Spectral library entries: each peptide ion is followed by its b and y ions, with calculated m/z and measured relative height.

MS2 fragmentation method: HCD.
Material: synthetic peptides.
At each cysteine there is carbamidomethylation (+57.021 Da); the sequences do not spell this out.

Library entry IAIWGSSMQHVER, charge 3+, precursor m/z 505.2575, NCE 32
175.119 23 y1
185.128 77 b2
270.648 4 y4++
298.213 12 b3
304.162 17 y2
400.198 7 y6++
403.230 19 y3
443.714 15 y7++
484.292 3 b4
487.230 26 y8++
515.740 100 y9++
540.289 36 y4
608.780 98 y10++
665.322 13 y11++
668.347 33 y5
700.841 14 y12++
799.388 17 y6
886.420 19 y7
973.452 19 y8
974.476 10 b9
1030.474 70 y9
1216.553 12 y10

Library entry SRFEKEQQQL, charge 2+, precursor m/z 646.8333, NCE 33
132.102 8 y1
244.140 25 b2
260.160 22 y2
388.219 4 y3
389.198 9 b6++
391.209 13 b3
453.227 27 b7++
516.278 4 y4
517.257 49 b8++
520.251 100 b4
581.286 36 b9++
648.346 58 b5
773.415 7 y6
777.389 61 b6
905.448 73 b7
1033.506 67 b8
1049.526 6 y8

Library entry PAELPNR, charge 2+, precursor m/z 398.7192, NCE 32
169.097 38 b2
175.119 20 y1
298.140 25 b3
386.215 46 y3
499.299 52 y4
628.341 62 y5
699.378 100 y6

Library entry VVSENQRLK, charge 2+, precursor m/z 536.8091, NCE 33
147.113 7 y1
199.144 23 b2
260.197 2 y2
286.176 3 b3
329.703 2 y5++
394.225 4 y6++
416.298 3 y3
437.741 35 y7++
487.275 32 y8++
544.357 3 y4
658.399 22 y5
787.442 15 y6
813.421 2 b7
874.474 100 y7
926.505 3 b8
973.543 14 y8

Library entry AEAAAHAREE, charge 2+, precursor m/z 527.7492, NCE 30
201.087 41 b2
272.124 47 b3
321.154 16 y5++
343.161 21 b4
356.672 22 y6++
392.191 20 y7++
427.709 100 y8++
433.204 16 y3
492.231 21 y9++
504.241 28 y4
551.257 16 b6
641.300 43 y5
712.337 52 y6
783.374 34 y7
854.411 61 y8

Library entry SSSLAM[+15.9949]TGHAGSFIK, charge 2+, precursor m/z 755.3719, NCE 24
147.113 67 y1
551.319 33 y5
568.282 67 y11++
622.356 33 y6
624.824 67 y12++
668.340 100 y13++
816.436 67 y8
917.484 100 y9
1064.519 67 y10
1135.556 67 y11
1363.631 33 b14

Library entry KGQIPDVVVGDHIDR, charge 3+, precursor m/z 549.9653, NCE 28
175.119 20 y1
270.648 15 y4++
328.162 5 y5++
356.672 20 y6++
369.711 5 b7++
403.230 10 y3
406.206 50 y7++
427.266 20 b4
455.741 20 y8++
505.275 15 y9++
540.289 30 y4
611.315 70 y11++
623.333 10 b12++
639.346 35 b6
655.316 15 y5
667.857 15 y12++
712.337 100 y6
737.388 5 b14++
738.414 90 b7
760.397 20 y14++
811.406 80 y7
837.483 65 b8
910.474 15 y8
936.551 5 b9
1108.600 5 b11
1221.622 15 y11

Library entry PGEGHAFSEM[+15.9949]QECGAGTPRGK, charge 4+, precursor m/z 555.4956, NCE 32
147.113 4 y1
155.081 8 b2
204.134 4 y2
229.148 8 y4++
239.606 39 b5++
275.124 26 b6++
279.672 4 y5++
284.124 4 b3
308.182 8 y6++
341.146 6 b4
343.701 11 y7++
348.659 13 b7++
372.212 14 y8++
392.175 9 b8++
452.227 34 y9++
456.696 30 b9++
457.288 59 y4
478.204 27 b5
516.748 9 y10++
530.214 52 b10++
549.242 28 b6
558.336 18 y5
580.777 7 y11++
581.259 4 y16+++
594.243 48 b11++
615.357 100 y6
654.295 18 y12++
658.764 32 b12++
686.394 34 y7
696.310 18 b7
707.974 16 y20+++
718.816 8 y13++
738.780 4 b13++
743.416 93 y8
762.333 19 y14++
767.290 9 b14++
783.342 6 b8
835.867 12 y15++
871.385 7 y16++
903.447 58 y9
912.385 15 b9
1032.489 9 y10
1059.420 6 b10
1160.548 4 y11
1187.479 4 b11

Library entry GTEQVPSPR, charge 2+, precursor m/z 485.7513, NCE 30
159.076 5 b2
175.119 3 y1
228.632 4 y4++
272.172 4 y2
288.119 2 b3
359.204 4 y3
416.178 5 b4
456.257 100 y4
515.246 4 b5
555.325 19 y5
683.383 16 y6
812.426 10 y7

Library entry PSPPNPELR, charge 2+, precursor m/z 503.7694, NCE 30
185.092 6 b2
288.203 5 y2
363.201 9 y6++
411.727 100 y7++
455.243 2 y8++
514.298 5 y4
628.341 3 y5
725.394 19 y6
822.447 16 y7
909.479 5 y8

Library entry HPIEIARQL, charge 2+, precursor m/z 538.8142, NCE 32
132.102 1 y1
235.119 44 b2
260.160 2 y2
348.203 3 b3
409.238 3 b7++
416.262 2 y3
470.285 30 y8++
473.267 33 b8++
477.246 2 b4
487.299 12 y4
600.383 21 y5
661.367 1 b6
729.425 76 y6
842.509 59 y7
939.562 100 y8

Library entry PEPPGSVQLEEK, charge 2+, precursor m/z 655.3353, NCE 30
147.113 2 y1
227.103 11 b2
276.155 3 y2
493.761 11 y9++
542.288 100 y10++
646.341 3 y5
889.463 3 y8
986.515 10 y9
1083.568 14 y10

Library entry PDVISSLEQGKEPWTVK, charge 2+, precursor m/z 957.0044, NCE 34
147.113 14 y1
213.087 85 b2
246.181 7 y2
312.155 100 b3
347.229 15 y3
425.239 15 b4
512.271 9 b5
533.308 3 y4
599.304 6 b6
630.361 56 y5
744.888 3 y13++
759.404 8 y6
801.430 3 y14++
887.499 5 y7
944.520 16 y8
969.489 3 b9
1072.579 8 y9
1201.621 10 y10
1283.648 7 b12
1314.705 6 y11
1401.737 10 y12
1488.769 16 y13
1601.853 5 y14